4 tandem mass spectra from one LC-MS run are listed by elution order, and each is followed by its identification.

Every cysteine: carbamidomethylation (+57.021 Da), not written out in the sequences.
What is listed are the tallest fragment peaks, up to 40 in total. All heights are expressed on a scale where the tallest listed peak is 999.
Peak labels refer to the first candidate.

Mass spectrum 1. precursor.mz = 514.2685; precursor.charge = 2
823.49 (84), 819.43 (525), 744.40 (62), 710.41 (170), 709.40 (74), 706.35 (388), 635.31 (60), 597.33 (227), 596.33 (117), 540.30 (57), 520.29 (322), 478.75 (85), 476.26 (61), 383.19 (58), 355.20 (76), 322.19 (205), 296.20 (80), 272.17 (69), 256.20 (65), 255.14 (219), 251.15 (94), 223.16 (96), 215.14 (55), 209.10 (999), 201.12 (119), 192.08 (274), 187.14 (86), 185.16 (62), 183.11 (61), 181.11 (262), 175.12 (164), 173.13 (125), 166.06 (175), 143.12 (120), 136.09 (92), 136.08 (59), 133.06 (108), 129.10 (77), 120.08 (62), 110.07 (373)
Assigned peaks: [(175.12, "y1 +R"), (272.17, "y2 +P"), (520.29, "y4 +FT"), (635.31, "y5 +D"), (706.35, "y6 +A"), (819.43, "y7 +L"), (478.75, "y8^2+ +H"), (209.10, "b2 +AH"), (322.19, "b3 +L"), (255.14, "y2-NH3"), (181.11, "a2"), (223.16, "HL-CO internal"), (251.15, "HL internal"), (110.07, "imm. H"), (120.08, "imm. F")]
Candidate: AHLADFTPR
Posterior probability: 99%
Intensity explained: 61%
Neutral mass: 1026.522 Da
Order taken from the database: F6-T7

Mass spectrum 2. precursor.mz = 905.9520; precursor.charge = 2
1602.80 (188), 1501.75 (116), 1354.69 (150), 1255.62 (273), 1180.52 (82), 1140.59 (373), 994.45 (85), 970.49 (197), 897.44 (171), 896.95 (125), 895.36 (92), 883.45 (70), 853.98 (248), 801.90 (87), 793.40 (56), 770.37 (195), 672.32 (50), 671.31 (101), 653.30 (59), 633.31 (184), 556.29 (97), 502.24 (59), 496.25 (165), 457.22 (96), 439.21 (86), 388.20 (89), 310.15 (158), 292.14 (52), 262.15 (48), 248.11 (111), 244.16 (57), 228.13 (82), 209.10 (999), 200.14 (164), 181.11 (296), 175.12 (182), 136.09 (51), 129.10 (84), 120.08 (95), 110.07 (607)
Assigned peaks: [(175.12, "y1 +R"), (262.15, "y2 +S"), (496.25, "y4 +SF"), (633.31, "y5 +H"), (770.37, "y6 +H"), (883.45, "y7 +I"), (970.49, "y8 +S"), (1140.59, "y10 +GL"), (1255.62, "y11 +D"), (1354.69, "y12 +V"), (1501.75, "y13 +F"), (1602.80, "y14 +T"), (801.90, "y14^2+"), (209.10, "b2 +HA"), (310.15, "b3 +T"), (457.22, "b4 +F"), (556.29, "b5 +V"), (671.31, "b6 +D"), (793.40, "y14-NH3^2+"), (292.14, "b3-H2O"), (439.21, "b4-H2O"), (653.30, "b6-H2O"), (181.11, "a2"), (896.95, "precursor-H2O^2+"), (897.44, "precursor-NH3^2+"), (110.07, "imm. H"), (120.08, "imm. F")]
Candidate: HATFVDGLSIHHSFSR
Posterior probability: 99%
Intensity explained: 81%
Neutral mass: 1809.889 Da
Order taken from the database: H1-A2, G7-L8, S13-F14

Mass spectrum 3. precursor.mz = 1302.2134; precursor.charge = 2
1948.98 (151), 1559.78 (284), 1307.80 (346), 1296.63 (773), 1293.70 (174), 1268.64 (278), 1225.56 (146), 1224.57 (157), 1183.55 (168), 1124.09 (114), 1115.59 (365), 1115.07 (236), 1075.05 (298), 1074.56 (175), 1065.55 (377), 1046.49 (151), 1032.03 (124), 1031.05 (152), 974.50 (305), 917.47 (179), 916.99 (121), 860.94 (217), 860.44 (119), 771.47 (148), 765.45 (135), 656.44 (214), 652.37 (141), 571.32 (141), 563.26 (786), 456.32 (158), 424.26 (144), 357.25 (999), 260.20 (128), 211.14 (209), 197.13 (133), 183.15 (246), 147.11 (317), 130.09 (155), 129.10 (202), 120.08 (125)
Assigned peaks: [(147.11, "y1 +K"), (260.20, "y2 +L"), (357.25, "y3 +P"), (456.32, "y4 +V"), (656.44, "y6 +LS"), (771.47, "y7 +D"), (1307.80, "y12"), (563.26, "b4"), (1046.49, "b9"), (1183.55, "b10 +H"), (1296.63, "b11 +I"), (860.44, "b15^2+"), (916.99, "b16^2+ +I"), (974.50, "b17^2+ +D"), (1031.05, "b18^2+ +L"), (1074.56, "b19^2+ +S"), (1124.09, "b20^2+ +V"), (129.10, "y1-H2O"), (130.09, "y1-NH3"), (1065.55, "b19-H2O^2+"), (1115.07, "b20-H2O^2+"), (1115.59, "b20-NH3^2+"), (1268.64, "a11"), (1293.70, "precursor-NH3^2+"), (183.15, "IP-CO internal"), (197.13, "PV internal"), (211.14, "IP internal"), (424.26, "PVVQ internal"), (652.37, "PVVQID internal"), (860.94, "b15^2+ iso1")]
Candidate: RYQDTPGVEHIPVVQIDLSVPLK
Posterior probability: 99%
Intensity explained: 82%
Neutral mass: 2602.412 Da
Order taken from the database: R1-D4, T5-E9, P12-Q15

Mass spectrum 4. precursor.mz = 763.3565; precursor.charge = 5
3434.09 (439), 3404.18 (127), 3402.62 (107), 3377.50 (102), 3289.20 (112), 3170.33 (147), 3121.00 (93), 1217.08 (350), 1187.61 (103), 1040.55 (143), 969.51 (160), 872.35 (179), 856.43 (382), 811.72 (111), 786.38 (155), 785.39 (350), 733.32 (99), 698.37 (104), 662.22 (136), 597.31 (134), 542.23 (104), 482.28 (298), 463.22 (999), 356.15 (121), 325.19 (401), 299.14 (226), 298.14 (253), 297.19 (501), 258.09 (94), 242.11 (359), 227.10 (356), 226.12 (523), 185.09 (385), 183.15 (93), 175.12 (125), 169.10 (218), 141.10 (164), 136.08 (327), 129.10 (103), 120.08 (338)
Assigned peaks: [(175.12, "y1 +R"), (482.28, "y4 +GHL"), (597.31, "y5 +D"), (785.39, "y7 +ST"), (856.43, "y8 +A"), (969.51, "y9 +L"), (1040.55, "y10 +A"), (1187.61, "y11 +F"), (1217.08, "y22^2+"), (811.72, "y22^3+"), (185.09, "b2 +[Acetyl]-AA"), (242.11, "b3 +G"), (299.14, "b4 +G"), (356.15, "b5 +G"), (141.10, "AP-CO internal"), (169.10, "AP internal"), (226.12, "PAG internal"), (258.09, "PC internal"), (325.19, "PAGV internal"), (120.08, "imm. F"), (136.08, "imm. Y")]
Candidate: [Acetyl]-AAGGGGSCDPLAPAGVPCAFSPHSQAYFALASTDGHLR
Posterior probability: 90%
Intensity explained: 56%
Neutral mass: 3811.746 Da
Order taken from the database: A1-A2, G6-V16, P17-Y27, S32-T33, G35-L37

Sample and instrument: Species sampled: Homo sapiens. Conditions of this sample: run type: fraction series; strain: MHCC97H; material: cells; health: hepatocellular carcinoma; method: Q Exactive, data-dependent LC-MS/MS. Fragmented using HCD.